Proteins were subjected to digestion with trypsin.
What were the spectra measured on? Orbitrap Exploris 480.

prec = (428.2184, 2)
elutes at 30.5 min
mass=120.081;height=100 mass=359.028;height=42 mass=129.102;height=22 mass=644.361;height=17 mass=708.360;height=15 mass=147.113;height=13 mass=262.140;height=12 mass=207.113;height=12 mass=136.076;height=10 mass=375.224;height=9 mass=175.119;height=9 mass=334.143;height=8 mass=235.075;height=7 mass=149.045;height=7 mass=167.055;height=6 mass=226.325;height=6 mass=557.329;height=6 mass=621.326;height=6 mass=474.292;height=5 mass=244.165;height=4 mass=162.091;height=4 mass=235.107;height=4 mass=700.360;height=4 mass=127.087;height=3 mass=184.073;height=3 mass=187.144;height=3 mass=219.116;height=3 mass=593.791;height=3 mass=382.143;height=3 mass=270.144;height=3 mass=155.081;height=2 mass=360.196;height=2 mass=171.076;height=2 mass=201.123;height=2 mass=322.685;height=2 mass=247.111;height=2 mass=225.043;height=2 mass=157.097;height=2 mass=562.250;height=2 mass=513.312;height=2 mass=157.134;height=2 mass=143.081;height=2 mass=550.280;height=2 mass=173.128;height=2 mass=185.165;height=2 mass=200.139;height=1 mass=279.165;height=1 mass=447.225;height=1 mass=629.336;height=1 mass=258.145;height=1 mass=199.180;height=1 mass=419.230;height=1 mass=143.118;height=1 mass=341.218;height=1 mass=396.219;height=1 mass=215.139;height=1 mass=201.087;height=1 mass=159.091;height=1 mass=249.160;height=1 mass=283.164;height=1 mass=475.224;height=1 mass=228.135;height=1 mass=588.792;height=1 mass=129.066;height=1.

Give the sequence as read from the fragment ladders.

For precursor m/z 428.2184 and charge 2+: neutral mass 854.422 Da.

y ladder as read from the C-terminus, with water plus a proton (19.018) as the base:
y1 147.113: +128.095 = K
y2 262.140: +115.027 = D
y3 375.224: +113.084 = L/I
y4 474.292: +99.068 = V
y5 621.326: +147.034 = M(+15.99)
y6 708.360: +87.034 = S
From the last y ion to the intact peptide (MH+): 147.07 = F

For the b series, read from the N-terminus and start from a proton (1.007):
b2 235.107: +234.100 = a gap that may be A + Y, or F + S, or H + P (this step gives no order)
b3 382.143: +147.036 = M(+15.99)

Answer: the peptide is FSM[Oxidation]VIDK, with calculated mass 854.421 Da. Telling L from I takes more than these masses.

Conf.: near certain, 99%
Peak identities:
imm F	120.081
y1-H2O	129.102
y6-CH4SO	644.361
y6	708.360
y1	147.113
y2	262.140
a2	207.113
y3	375.224
SM[Oxidation]V internal	334.143
SM[Oxidation] internal	235.075
y5-CH4SO	557.329
y5	621.326
y4	474.292
b2	235.107
M[Oxidation]V-CO internal	219.116
b3	382.143
M[Oxidation]VI internal	360.196
M[Oxidation]V internal	247.111
SM[Oxidation]VI internal	447.225
precursor-CH4SO++	396.219
M[Oxidation]VID internal	475.224